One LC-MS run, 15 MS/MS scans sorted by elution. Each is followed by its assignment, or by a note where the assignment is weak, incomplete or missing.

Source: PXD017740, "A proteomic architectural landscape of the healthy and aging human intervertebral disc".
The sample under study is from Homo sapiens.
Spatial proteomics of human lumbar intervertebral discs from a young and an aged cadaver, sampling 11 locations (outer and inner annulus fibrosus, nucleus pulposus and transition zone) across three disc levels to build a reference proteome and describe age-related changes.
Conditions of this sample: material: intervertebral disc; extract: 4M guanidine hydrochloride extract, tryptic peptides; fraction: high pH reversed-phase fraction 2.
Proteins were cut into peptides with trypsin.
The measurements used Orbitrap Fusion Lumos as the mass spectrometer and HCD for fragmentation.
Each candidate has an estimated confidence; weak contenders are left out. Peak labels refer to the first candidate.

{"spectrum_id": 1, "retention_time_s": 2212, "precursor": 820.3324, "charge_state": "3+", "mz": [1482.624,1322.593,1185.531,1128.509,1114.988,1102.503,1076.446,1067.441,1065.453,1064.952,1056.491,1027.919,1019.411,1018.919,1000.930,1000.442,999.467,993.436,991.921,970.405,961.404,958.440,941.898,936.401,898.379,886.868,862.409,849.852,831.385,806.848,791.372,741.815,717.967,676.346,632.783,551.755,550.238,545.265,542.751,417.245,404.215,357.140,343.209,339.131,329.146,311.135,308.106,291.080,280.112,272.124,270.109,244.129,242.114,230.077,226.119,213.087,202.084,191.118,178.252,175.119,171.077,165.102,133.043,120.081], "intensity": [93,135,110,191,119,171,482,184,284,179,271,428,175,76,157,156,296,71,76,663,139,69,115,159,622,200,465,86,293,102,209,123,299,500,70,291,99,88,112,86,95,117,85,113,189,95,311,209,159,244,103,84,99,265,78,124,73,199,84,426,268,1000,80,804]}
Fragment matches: 120.08 is imm. F, 133.04 is imm. C(cam), 175.12 is y1, 213.09 is int. PD, 242.11 is int. GSP, 270.11 is int. PDG, 272.12 is int. SPS, 280.11 is a2, 308.11 is b2, 329.15 is int. GSPS, 357.14 is int. PDGS, 417.25 is y3, 676.35 is y5, 717.97 is y18³⁺, 741.82 is y11²⁺, 791.37 is y6, 849.85 is y13²⁺, 862.41 is y7, 898.38 is y14²⁺, 941.90 is y15²⁺, 961.40 is y16-H2O²⁺, 970.41 is y16²⁺, 999.47 is y8, 1018.92 is y17-H2O²⁺, 1019.41 is y17-NH3²⁺, 1027.92 is y17²⁺, 1067.44 is y18-H2O²⁺, 1076.45 is y18²⁺, 1128.51 is y9, 1322.59 is y10, 1482.62 is y11
Suggested sequence: FC[Carbamidomethyl]PDGSPSEC[Carbamidomethyl]H[Carbamidomethyl]EHADC[Carbamidomethyl]VLER, probability 45%; alternatively FC[Carbamidomethyl]PDGSPSEC[Carbamidomethyl]HEH[Carbamidomethyl]ADC[Carbamidomethyl]VLER, probability 30%
Too few site-determining ions to place the modification firmly.

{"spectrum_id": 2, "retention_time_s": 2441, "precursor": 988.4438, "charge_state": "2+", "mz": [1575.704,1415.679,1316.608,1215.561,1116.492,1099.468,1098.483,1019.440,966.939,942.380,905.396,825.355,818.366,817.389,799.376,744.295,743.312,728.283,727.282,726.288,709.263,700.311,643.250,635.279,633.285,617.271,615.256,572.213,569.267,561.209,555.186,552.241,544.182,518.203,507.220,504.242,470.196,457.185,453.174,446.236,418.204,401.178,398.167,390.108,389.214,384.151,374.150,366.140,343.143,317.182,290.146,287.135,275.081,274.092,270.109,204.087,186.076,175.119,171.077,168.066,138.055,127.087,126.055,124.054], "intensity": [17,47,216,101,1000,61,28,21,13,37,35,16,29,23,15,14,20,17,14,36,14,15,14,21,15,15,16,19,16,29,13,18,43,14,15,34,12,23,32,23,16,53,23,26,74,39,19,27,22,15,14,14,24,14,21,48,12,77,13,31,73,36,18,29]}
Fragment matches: 175.12 is y1, 270.11 is b2-NH3, 275.08 is int. NC[Carbamidomethyl], 287.14 is b2, 290.15 is y2, 374.15 is int. NC[Carbamidomethyl]V, 384.15 is b3-NH3, 389.21 is y3, 390.11 is int. DNC[Carbamidomethyl], 401.18 is b3, 504.24 is y4, 544.18 is b4-NH3, 561.21 is b4, 633.29 is y5, 643.25 is b5-NH3, 743.31 is b6-H2O, 744.30 is b6-NH3, 818.37 is y7, 905.40 is y8, 1019.44 is y9, 1098.48 is y10-H2O, 1099.47 is y10-NH3, 1116.49 is y10, 1316.61 is y12, 1415.68 is y13, 1575.70 is y14
Suggested sequence: K[Carbamyl]DNC[Carbamidomethyl]VTVPNSGQEDVDR, probability 45%; alternatively [Carbamyl]-KDNC[Carbamidomethyl]VTVPNSGQEDVDR, probability 45%
Too few site-determining ions to place the modification firmly.

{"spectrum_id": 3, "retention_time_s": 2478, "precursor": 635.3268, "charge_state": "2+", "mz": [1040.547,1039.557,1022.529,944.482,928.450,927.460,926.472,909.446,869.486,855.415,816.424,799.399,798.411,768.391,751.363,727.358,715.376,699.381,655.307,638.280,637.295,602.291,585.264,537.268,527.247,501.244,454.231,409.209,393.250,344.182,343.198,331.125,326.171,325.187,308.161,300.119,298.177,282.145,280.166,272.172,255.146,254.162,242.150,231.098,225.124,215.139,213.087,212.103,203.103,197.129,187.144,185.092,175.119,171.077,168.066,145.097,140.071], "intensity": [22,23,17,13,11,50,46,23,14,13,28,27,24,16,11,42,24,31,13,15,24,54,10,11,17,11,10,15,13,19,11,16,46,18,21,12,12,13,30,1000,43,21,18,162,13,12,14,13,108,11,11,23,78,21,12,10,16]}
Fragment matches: no ion series assigned
Suggested sequence: no peptide assigned

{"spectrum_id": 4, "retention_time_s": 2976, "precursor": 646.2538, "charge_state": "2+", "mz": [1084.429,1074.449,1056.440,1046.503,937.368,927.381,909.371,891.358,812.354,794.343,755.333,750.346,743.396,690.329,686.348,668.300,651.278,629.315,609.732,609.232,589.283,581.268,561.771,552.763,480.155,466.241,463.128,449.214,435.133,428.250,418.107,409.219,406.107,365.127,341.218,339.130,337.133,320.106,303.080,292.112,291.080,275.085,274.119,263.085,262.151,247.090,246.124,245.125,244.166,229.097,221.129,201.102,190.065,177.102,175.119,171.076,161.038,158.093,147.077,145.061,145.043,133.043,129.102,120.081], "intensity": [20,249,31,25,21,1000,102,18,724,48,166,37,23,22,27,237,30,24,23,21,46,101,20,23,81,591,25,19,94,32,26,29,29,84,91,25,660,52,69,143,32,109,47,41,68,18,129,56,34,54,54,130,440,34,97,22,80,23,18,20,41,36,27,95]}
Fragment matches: 120.08 is imm. F, 133.04 is imm. C(cam), 145.06 is int. GS, 158.09 is y1-NH3, 175.12 is y1, 190.07 is a1, 245.13 is y2-NH3, 262.15 is y2, 337.13 is a2, 365.13 is b2, 409.22 is y3, 449.21 is y4-NH3, 466.24 is y4, 480.16 is b3, 581.27 is y5, 651.28 is y6-NH3, 668.30 is y6, 755.33 is y7, 794.34 is y8-H2O, 812.35 is y8, 909.37 is y9-H2O, 927.38 is y9, 1056.44 is y10-H2O, 1074.45 is y10
Suggested sequence: [Carbamidomethyl]-C[Carbamidomethyl]FDGSSDGFSR, probability 75%

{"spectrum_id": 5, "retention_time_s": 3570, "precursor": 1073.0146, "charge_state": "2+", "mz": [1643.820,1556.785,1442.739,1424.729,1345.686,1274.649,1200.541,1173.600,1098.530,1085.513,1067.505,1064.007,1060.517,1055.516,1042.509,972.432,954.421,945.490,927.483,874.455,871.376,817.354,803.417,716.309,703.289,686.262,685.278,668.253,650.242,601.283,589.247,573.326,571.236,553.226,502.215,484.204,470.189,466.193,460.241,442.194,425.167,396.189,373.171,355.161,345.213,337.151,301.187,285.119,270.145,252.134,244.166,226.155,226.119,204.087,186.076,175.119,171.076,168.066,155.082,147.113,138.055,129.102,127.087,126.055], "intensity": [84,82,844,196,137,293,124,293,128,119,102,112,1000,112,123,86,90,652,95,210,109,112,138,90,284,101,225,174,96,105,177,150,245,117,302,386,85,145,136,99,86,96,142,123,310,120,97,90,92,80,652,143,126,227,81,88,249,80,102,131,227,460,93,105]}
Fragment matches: 129.10 is y1-H2O, 147.11 is y1, 226.16 is y2-H2O, 244.17 is y2, 252.13 is int. PAT-H2O, 270.15 is int. PAT, 345.21 is y3, 355.16 is b3-H2O, 373.17 is b3, 460.24 is y4, 484.20 is b4-H2O, 502.22 is b4, 571.24 is b5-H2O, 573.33 is y5, 589.25 is b5, 685.28 is b6-H2O, 686.26 is b6-NH3, 703.29 is b6, 803.42 is y7, 871.38 is b8, 874.46 is y8, 927.48 is y9-H2O, 945.49 is y9, 954.42 is b9-H2O, 972.43 is b9, 1042.51 is y10-H2O, 1060.52 is y10, 1064.01 is precursor-H2O²⁺, 1067.51 is b10-H2O, 1085.51 is b10, 1173.60 is y11, 1200.54 is b11, 1274.65 is y12, 1345.69 is y13, 1424.73 is y14-H2O, 1442.74 is y14, 1556.79 is y15, 1643.82 is y16
Suggested sequence: EDKESNPATIN[Deamidated]AATELDTPK, probability 99%

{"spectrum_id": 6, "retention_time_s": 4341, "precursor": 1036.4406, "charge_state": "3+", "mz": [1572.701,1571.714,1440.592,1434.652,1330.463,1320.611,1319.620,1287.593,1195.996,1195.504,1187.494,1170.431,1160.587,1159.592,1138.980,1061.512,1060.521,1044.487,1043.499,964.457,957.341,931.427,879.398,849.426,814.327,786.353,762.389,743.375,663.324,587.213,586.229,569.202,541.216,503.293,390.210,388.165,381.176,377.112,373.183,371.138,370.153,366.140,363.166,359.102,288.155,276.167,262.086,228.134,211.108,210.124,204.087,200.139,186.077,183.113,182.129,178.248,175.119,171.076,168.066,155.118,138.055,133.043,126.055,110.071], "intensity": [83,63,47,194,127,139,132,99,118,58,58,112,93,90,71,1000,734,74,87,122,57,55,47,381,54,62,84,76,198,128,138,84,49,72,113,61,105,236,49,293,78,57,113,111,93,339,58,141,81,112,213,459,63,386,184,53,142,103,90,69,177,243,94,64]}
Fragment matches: 110.07 is imm. H, 133.04 is imm. C(cam), 175.12 is y1, 200.14 is a2, 210.12 is b2-H2O, 211.11 is b2-NH3, 228.13 is b2, 262.09 is int. C[Carbamidomethyl]T, 276.17 is y2, 359.10 is int. C[Carbamidomethyl]TD-H2O, 370.15 is b3-H2O, 371.14 is b3-NH3, 373.18 is y3-NH3, 377.11 is int. C[Carbamidomethyl]TD, 388.17 is b3, 390.21 is y3, 503.29 is y4, 586.23 is b5-H2O, 587.21 is b5-NH3, 663.32 is y5, 762.39 is y6, 786.35 is y13²⁺, 814.33 is b7-NH3, 849.43 is y7, 964.46 is y8, 1043.50 is y9-H2O, 1044.49 is y9-NH3, 1061.51 is y9, 1160.59 is y10, 1195.50 is y20²⁺, 1196.00 is y20²⁺ M+1, 1320.61 is y11, 1434.65 is y12, 1571.71 is y13
Suggested sequence: QVC[Carbamidomethyl]TDINEC[Carbamidomethyl]ETGQHNC[Carbamidomethyl]VPN[Deamidated]SVC[Carbamidomethyl]INTR with an M+1 precursor, probability 65%; alternatively QVC[Carbamidomethyl]TDINEC[Carbamidomethyl]ETGQ[Deamidated]HNC[Carbamidomethyl]VPN[Deamidated]SVC[Carbamidomethyl]INTR, probability 20%
Either deamidation, or the instrument picked a heavier isotope.

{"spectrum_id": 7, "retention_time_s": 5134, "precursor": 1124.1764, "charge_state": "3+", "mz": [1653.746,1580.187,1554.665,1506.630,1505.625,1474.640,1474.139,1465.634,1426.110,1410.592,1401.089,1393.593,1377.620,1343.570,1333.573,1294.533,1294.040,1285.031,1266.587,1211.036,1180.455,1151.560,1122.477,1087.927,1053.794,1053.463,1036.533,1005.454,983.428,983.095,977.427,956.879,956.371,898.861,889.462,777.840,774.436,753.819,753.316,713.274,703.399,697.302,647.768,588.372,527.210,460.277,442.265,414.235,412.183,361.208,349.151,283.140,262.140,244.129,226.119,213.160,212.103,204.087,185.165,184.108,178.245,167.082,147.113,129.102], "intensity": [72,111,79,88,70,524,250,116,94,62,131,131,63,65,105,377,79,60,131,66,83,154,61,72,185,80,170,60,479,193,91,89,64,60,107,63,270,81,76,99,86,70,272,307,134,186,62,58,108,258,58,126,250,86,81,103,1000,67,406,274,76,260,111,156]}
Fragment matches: 129.10 is y1-H2O, 147.11 is y1, 185.17 is a2, 213.16 is b2, 244.13 is y2-H2O, 262.14 is y2, 283.14 is int. PGQ, 361.21 is y3, 412.18 is int. PGQE, 414.24 is int. ADKV, 442.27 is y4-H2O, 460.28 is y4, 527.21 is int. PGQED, 588.37 is y5, 703.40 is y6, 774.44 is y7, 777.84 is y13²⁺, 889.46 is y8, 1036.53 is y9, 1053.46 is y29³⁺, 1053.79 is y29³⁺ M+1, 1151.56 is y10, 1211.04 is y22²⁺, 1266.59 is y11, 1377.62 is y12-NH3, 1465.63 is y27-NH3²⁺, 1474.14 is y27²⁺, 1474.64 is y27²⁺ M+1, 1554.67 is y13, 1653.75 is y14
Suggested sequence: LVPNPGQEDADRD[Dehydrated]GVGDVC[Carbamidomethyl]QDDFDADKVVDK, probability 30%; alternatively LVPNPGQEDAD[Dehydrated]RDGVGDVC[Carbamidomethyl]QDDFDADKVVDK, probability 30%; alternatively LVPNPGQEDADRDGVGD[Dehydrated]VC[Carbamidomethyl]QDDFDADKVVDK, probability 25%
Too few site-determining ions to place the modification firmly.

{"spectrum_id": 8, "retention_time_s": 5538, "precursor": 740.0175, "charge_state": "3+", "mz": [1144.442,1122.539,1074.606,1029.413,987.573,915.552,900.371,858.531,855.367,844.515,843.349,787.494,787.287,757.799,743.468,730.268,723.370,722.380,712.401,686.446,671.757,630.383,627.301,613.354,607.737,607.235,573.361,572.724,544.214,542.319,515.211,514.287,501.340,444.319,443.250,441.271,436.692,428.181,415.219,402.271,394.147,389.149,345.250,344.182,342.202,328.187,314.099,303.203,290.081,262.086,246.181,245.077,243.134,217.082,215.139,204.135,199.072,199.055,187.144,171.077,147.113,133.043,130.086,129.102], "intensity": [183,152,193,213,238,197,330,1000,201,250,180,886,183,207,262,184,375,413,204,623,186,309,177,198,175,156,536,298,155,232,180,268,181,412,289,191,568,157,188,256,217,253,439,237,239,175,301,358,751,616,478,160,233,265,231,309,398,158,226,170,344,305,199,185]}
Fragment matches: 129.10 is y1-H2O, 130.09 is y1-NH3, 133.04 is a1, 147.11 is y1, 187.14 is int. TL-CO, 199.07 is int. SE-H2O, 215.14 is int. TL, 217.08 is int. SE, 243.13 is int. IE, 245.08 is int. ED, 246.18 is y2, 262.09 is a2, 290.08 is b2, 328.19 is int. EVV, 342.20 is int. LEV, 344.18 is int. TLE, 345.25 is y3, 389.15 is b3, 394.15 is b6²⁺, 415.22 is int. EATL, 441.27 is int. LEVV, 443.25 is int. TLEV, 444.32 is y4, 515.21 is b8²⁺, 572.72 is b9²⁺, 573.36 is y5, 607.24 is b10-H2O²⁺, 607.74 is b10-H2O²⁺ M+1, 671.76 is b11-H2O²⁺, 686.45 is y6, 730.27 is b5, 757.80 is b13-H2O²⁺, 787.29 is b6, 787.49 is y7, 858.53 is y8, 900.37 is b7, 987.57 is y9, 1029.41 is b8, 1074.61 is y10, 1144.44 is b9
Suggested sequence: C[Carbamidomethyl]EVM[Oxidation]H[Carbamidomethyl]GIEDSEATLEVVVK, probability 90%

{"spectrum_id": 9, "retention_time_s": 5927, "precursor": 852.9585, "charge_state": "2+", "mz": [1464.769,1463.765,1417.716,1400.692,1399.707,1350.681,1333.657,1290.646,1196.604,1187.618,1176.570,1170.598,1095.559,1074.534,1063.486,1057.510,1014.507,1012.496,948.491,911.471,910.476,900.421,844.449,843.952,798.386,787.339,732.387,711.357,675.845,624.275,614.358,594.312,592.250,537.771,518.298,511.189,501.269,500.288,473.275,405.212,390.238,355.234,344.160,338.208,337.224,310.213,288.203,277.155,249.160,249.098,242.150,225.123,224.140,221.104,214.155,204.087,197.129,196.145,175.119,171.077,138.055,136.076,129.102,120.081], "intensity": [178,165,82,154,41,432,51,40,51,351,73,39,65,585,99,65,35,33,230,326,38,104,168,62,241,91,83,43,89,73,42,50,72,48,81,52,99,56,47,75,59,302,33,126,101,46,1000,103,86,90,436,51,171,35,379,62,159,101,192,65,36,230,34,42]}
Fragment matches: 136.08 is imm. Y, 175.12 is y1, 214.16 is a2, 224.14 is b2-H2O, 225.12 is b2-NH3, 242.15 is b2, 249.16 is int. IY-CO, 277.16 is int. IY, 288.20 is y2, 337.22 is b3-H2O, 338.21 is b3-NH3, 355.23 is b3, 390.24 is int. LIY, 500.29 is b4-H2O, 501.27 is b4-NH3, 511.19 is int. SH[Carbamidomethyl]ND, 518.30 is b4, 537.77 is y8²⁺, 594.31 is y9²⁺, 614.36 is b5-NH3, 675.85 is y10²⁺, 711.36 is y5, 732.39 is y11²⁺, 798.39 is y6, 843.95 is precursor-H2O²⁺, 844.45 is precursor-NH3²⁺, 911.47 is y7, 1057.51 is y8-NH3, 1074.53 is y8, 1170.60 is y9-NH3, 1187.62 is y9, 1333.66 is y10-NH3, 1350.68 is y10, 1399.71 is b11-H2O, 1400.69 is b11-NH3, 1417.72 is b11, 1463.77 is y11, 1464.77 is y11 M+1
Suggested sequence: QLIYLYLSH[Carbamidomethyl]NDIR, probability 70%

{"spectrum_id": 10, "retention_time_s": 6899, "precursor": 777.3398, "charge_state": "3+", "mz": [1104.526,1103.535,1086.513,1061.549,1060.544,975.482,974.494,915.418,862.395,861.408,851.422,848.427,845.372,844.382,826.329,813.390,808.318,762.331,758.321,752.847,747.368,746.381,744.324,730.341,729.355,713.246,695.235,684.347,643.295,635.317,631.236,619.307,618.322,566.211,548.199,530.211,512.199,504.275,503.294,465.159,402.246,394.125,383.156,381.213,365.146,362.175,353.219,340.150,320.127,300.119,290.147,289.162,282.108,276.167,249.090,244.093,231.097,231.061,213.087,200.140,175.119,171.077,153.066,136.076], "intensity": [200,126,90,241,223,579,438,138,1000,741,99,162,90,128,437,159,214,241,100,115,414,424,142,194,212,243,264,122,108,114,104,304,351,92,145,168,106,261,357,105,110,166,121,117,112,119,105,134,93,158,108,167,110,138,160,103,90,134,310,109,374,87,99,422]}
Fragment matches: 136.08 is imm. Y, 175.12 is y1, 213.09 is int. PD, 231.06 is b2, 231.10 is int. TE, 244.09 is int. DQ, 249.09 is int. TM[Oxidation], 282.11 is int. PDS-H2O, 289.16 is y2, 300.12 is int. PDS, 320.13 is int. ATM[Oxidation], 362.18 is int. TM[Oxidation]L, 394.13 is b3, 402.25 is y3, 465.16 is b4, 503.29 is y4, 530.21 is int. PDSTE, 548.20 is b5-H2O, 566.21 is b5, 618.32 is y5, 643.30 is int. PDSTEI, 695.24 is b6-H2O, 713.25 is b6, 729.36 is y6-NH3, 746.38 is y6, 762.33 is b7-CH4SO, 808.32 is b7-H2O, 826.33 is b7, 844.38 is y7-NH3, 861.41 is y7, 974.49 is y8, 1086.51 is y9-NH3, 1103.54 is y9
Suggested sequence: N[Deamidated]DYATM[Oxidation]LPDSTEIDQDTINR with an M+1 precursor, probability 45%; alternatively N[Deamidated]DYATM[Oxidation]LPDSTEIDQ[Deamidated]DTINR, probability 35%; alternatively N[Deamidated]DYATM[Oxidation]LPDSTEIDQDTIN[Deamidated]R, probability 5%

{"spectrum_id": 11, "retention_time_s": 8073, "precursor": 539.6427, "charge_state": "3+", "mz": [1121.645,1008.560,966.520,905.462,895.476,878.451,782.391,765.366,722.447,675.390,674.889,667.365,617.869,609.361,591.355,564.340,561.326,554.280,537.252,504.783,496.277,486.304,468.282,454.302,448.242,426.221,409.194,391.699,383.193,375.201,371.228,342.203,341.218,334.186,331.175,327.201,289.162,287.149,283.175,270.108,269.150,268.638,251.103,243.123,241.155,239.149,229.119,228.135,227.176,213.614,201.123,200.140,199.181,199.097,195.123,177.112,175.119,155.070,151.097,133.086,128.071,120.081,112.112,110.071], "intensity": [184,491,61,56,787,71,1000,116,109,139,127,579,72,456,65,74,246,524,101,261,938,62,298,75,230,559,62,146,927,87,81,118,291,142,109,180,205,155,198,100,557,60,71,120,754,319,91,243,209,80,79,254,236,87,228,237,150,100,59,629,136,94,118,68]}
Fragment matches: 110.07 is imm. H, 112.11 is a1, 175.12 is y1, 199.18 is int. LL-CO, 200.14 is int. NL-CO, 201.12 is int. LD-CO, 213.61 is y3²⁺, 227.18 is int. LL, 228.14 is int. NL, 229.12 is int. LD, 241.16 is a2, 269.15 is b2, 289.16 is y2, 334.19 is y5²⁺, 341.22 is int. NLL, 342.20 is int. LLD, 383.19 is b3, 391.70 is y6²⁺, 409.19 is y3-NH3, 426.22 is y3, 448.24 is y7²⁺, 454.30 is int. NLLL, 468.28 is a4, 496.28 is b4, 504.78 is y8²⁺, 537.25 is y4-NH3, 554.28 is y4, 561.33 is y9²⁺, 591.36 is b5-H2O, 609.36 is b5, 617.87 is y10²⁺, 667.37 is y5, 674.89 is y11²⁺, 675.39 is y11²⁺ M+1, 722.45 is b6, 765.37 is y6-NH3, 782.39 is y6, 878.45 is y7-NH3, 895.48 is y7, 1008.56 is y8, 1121.65 is y9
Suggested sequence: [Delta:H(2)C(2)]-LENLLLLDLQHNR, probability 85%

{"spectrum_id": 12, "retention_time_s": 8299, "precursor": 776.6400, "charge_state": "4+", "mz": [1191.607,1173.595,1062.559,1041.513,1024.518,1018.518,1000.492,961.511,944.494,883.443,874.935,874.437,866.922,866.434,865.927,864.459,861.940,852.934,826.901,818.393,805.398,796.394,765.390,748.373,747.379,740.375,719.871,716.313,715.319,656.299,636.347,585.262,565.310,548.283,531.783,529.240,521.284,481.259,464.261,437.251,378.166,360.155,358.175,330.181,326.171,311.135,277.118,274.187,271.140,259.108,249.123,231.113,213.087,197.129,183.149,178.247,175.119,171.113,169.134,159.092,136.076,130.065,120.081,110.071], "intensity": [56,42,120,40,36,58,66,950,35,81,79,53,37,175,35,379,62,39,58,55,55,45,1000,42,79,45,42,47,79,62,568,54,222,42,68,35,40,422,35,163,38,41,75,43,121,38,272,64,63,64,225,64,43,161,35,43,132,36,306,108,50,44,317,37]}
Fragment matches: 110.07 is imm. H, 120.08 is imm. F, 136.08 is imm. Y, 159.09 is imm. W, 169.13 is int. PV-CO, 171.11 is int. AV, 175.12 is y1, 197.13 is int. PV, 249.12 is a2, 259.11 is b2-H2O, 271.14 is int. VGN, 274.19 is y2, 277.12 is b2, 326.17 is int. PVE, 358.18 is b3-H2O, 360.16 is int. FET-H2O, 378.17 is int. FET, 437.25 is y3, 464.26 is int. HVNL, 481.26 is y8²⁺, 529.24 is b5-H2O, 531.78 is y9²⁺, 548.28 is y4-NH3, 565.31 is y4, 636.35 is y5, 715.32 is b6-H2O, 765.39 is y6, 818.39 is b14-NH3²⁺, 826.90 is b14²⁺, 864.46 is y7, 874.44 is b15-H2O²⁺, 874.94 is b15-NH3²⁺, 883.44 is b15²⁺, 961.51 is y8, 1062.56 is y9, 1173.60 is y10-H2O, 1191.61 is y10
Suggested sequence: EFVGNWNK[Carbamyl]NAVHVNLFETPVEAQYVR, probability 80%

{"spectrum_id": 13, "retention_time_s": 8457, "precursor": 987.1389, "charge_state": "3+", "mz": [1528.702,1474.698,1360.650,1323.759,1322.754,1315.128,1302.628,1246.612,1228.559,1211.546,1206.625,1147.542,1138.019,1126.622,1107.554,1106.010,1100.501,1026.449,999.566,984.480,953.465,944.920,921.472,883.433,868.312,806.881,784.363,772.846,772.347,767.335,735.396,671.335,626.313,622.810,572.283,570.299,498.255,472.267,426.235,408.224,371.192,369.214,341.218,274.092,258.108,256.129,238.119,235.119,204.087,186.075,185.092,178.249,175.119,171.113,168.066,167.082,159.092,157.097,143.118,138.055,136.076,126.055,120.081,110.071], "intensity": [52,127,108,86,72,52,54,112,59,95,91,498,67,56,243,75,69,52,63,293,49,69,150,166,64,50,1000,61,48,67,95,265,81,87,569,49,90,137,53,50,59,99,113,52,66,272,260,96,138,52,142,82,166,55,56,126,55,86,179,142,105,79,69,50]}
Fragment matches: 110.07 is imm. H, 120.08 is imm. F, 136.08 is imm. Y, 143.12 is a2, 157.10 is int. PS-CO, 167.08 is int. PS-H2O, 171.11 is b2, 175.12 is y1, 185.09 is int. PS, 238.12 is int. PSA-H2O, 256.13 is int. PSA, 258.11 is int. EQ, 369.21 is int. LPSA, 371.19 is int. LEQ, 408.22 is b5-H2O, 426.24 is b5, 498.26 is int. PSALE, 572.28 is y4, 626.31 is int. PSALEQ, 767.34 is y6-NH3, 784.36 is y6, 883.43 is y7, 984.48 is y8, 1138.02 is y18-NH3²⁺, 1147.54 is y9, 1246.61 is y10, 1360.65 is y11, 1474.70 is y12
Suggested sequence: GLPSALEQLYM[Oxidation]EHNNVYTVPDSYFR, probability 85%

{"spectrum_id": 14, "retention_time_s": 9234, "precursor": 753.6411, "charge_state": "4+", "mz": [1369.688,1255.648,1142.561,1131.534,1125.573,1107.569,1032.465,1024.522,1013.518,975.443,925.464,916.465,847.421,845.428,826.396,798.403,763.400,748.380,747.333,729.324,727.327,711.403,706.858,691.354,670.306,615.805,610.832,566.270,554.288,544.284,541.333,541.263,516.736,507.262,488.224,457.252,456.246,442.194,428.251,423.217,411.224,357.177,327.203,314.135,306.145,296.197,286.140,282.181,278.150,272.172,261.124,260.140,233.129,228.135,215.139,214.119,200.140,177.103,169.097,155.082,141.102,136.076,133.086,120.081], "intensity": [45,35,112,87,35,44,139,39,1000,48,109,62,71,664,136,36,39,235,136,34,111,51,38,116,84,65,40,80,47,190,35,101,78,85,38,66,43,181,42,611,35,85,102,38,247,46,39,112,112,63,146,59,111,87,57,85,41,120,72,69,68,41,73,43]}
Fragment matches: 120.08 is imm. F, 141.10 is int. PA-CO, 155.08 is int. PG, 169.10 is int. PA, 177.10 is a1, 200.14 is int. QV-CO, 214.12 is int. VN, 215.14 is int. TL, 228.14 is int. QV, 272.17 is y2, 278.15 is a2, 286.14 is int. TPS, 306.15 is b2, 314.14 is int. PSE, 327.20 is int. LVN, 357.18 is int. EQV, 411.22 is int. LEPA, 423.22 is y8²⁺, 428.25 is int. TLVN, 442.19 is int. PSEQ, 456.25 is int. VNLE, 457.25 is y4, 507.26 is y10²⁺, 541.26 is int. PSEQV, 544.28 is y5, 670.31 is int. PSEQVE, 691.35 is y6, 729.32 is b6-H2O, 747.33 is b6, 748.38 is y7, 845.43 is y8, 916.47 is y9, 975.44 is b8, 1013.52 is y10, 1032.47 is b9, 1131.53 is b10, 1142.56 is y11, 1255.65 is y12, 1369.69 is y13
Suggested sequence: [Carbamidomethyl]-FTPSEQVEGVVVTLVNLEPAPGFSANPR, probability 70%

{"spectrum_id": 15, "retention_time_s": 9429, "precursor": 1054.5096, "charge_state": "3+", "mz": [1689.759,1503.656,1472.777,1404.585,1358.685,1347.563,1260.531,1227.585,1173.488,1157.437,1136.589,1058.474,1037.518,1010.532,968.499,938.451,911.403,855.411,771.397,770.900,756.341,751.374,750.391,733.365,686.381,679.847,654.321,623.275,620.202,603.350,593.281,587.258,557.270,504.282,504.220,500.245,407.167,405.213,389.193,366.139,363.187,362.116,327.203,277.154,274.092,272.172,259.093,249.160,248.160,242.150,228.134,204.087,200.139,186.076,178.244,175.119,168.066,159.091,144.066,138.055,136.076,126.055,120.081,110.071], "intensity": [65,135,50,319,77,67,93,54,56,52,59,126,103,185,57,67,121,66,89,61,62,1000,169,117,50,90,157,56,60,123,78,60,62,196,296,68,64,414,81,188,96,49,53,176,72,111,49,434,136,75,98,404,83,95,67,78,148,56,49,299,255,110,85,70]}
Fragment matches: 110.07 is imm. H, 120.08 is imm. F, 136.08 is imm. Y, 200.14 is int. QV-CO, 228.13 is int. QV, 242.15 is int. IQ, 248.16 is y2, 249.16 is a2, 277.15 is b2, 327.20 is int. QVV, 363.19 is y3, 389.19 is int. PPGH, 405.21 is b3, 407.17 is int. PGHN[Deamidated], 500.25 is y4, 504.22 is int. PPGHN[Deamidated], 504.28 is b4, 557.27 is y5, 587.26 is y10²⁺, 603.35 is b5, 654.32 is y6, 679.85 is b11²⁺, 733.37 is y7-H2O, 751.37 is y7, 770.90 is b13-H2O²⁺, 771.40 is b13-NH3²⁺, 911.40 is y8, 1058.47 is y9, 1260.53 is y11, 1347.56 is y12, 1358.69 is b11, 1404.59 is y13, 1503.66 is y14, 1689.76 is y16
Suggested sequence: YIQVVYLHNNNISVVGSSDFC[Carbamidomethyl]PPGHN[Deamidated]TK with an M+1 precursor, probability 90%